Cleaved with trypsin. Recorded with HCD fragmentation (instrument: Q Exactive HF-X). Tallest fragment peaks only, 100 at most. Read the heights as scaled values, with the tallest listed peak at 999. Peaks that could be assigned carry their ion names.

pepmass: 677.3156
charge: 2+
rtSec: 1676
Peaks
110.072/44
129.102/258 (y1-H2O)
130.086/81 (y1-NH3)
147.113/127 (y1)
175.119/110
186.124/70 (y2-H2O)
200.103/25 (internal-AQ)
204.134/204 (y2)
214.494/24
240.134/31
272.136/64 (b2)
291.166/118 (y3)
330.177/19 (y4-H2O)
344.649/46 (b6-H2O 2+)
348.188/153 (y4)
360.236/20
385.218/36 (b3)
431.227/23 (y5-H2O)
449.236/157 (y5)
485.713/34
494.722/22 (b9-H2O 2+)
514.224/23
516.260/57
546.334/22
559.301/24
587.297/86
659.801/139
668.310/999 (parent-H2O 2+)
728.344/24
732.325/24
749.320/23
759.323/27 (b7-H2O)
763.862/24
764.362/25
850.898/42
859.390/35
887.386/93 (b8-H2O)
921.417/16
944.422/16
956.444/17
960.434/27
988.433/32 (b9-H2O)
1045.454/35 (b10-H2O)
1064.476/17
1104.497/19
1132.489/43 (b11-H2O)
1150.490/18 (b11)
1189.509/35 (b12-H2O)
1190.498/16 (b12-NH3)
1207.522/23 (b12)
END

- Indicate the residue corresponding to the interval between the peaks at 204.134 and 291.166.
  The match is serine (S): gap 87.032, residue mass 87.032.

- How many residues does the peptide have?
  13 amino acid residues.

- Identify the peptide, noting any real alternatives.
  RDLM(ox)ACAQTGSGK
Estimated probability: 0.99